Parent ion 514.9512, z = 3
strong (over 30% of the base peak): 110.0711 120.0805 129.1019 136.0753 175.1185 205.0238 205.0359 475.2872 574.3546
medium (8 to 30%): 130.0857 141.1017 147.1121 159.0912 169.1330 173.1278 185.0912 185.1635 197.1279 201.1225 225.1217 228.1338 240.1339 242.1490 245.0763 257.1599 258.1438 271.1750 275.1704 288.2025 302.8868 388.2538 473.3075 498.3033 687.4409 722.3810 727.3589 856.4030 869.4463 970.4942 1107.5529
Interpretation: [Delta:H(2)C(2)]-SKQLEDELVSLQK
Reliability: moderate
Alternative assignments: n/a
Measured neutral mass: 1541.832 Da
What each peak is:
m/z 147.1121: y1 +K
m/z 275.1704: y2 +Q
m/z 388.2538: y3 +L
m/z 475.2872: y4 +S
m/z 574.3546: y5 +V
m/z 687.4409: y6 +L
m/z 242.1490: b2 +[Delta:H(2)C(2)]-SK
m/z 727.3589: b6
m/z 856.4030: b7 +E
m/z 129.1019: y1-H2O
m/z 130.0857: y1-NH3
m/z 257.1599: y2-H2O
m/z 258.1438: y2-NH3
m/z 225.1217: b2-NH3

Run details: Organism of origin: Mus musculus. Sample details: treatment: anti-MCCA antibody pull-down. Protein cleavage by trypsin. Instrument used: Q Exactive. Fragmentation used: HCD.